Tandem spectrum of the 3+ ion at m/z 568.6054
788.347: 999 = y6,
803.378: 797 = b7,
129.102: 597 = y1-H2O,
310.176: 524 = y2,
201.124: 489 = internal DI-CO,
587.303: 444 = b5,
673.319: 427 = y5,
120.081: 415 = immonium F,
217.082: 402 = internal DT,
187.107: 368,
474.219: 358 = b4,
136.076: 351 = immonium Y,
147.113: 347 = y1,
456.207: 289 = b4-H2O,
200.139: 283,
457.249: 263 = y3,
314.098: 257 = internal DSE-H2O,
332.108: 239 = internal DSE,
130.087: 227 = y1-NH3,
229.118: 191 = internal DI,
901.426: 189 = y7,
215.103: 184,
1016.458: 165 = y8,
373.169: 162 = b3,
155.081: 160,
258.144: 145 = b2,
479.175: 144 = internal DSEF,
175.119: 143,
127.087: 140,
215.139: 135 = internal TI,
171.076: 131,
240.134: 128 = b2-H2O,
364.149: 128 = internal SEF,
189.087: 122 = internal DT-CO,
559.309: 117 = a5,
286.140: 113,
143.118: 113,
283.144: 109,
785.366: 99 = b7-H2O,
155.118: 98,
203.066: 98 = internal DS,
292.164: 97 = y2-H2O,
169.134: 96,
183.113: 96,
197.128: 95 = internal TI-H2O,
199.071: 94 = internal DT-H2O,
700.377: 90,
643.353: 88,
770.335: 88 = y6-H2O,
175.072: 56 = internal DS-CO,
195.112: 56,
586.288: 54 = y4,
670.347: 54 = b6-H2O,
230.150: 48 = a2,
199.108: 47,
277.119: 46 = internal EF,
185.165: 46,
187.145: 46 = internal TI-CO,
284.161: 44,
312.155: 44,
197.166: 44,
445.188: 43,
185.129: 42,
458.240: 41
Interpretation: KEDTITDIDSEFYK 0.99
Elemental formula: C75H114N16O29; Theoretical neutral mass: 1702.7938 Da; Share of listed intensity explained: 79%; Backbone bonds with an ion: 12 of 13; Observed mass: 1702.794 Da; Order not fixed by the main ion series: K1-E2

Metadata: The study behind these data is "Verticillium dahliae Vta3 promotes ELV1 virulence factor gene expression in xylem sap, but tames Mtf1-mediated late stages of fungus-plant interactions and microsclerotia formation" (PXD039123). Derived from Verticillium dahliae JR2. Digestion: trypsin. What were the spectra measured on? Q Exactive HF. The software merged each recognised isotope cluster into one peak at charge 1.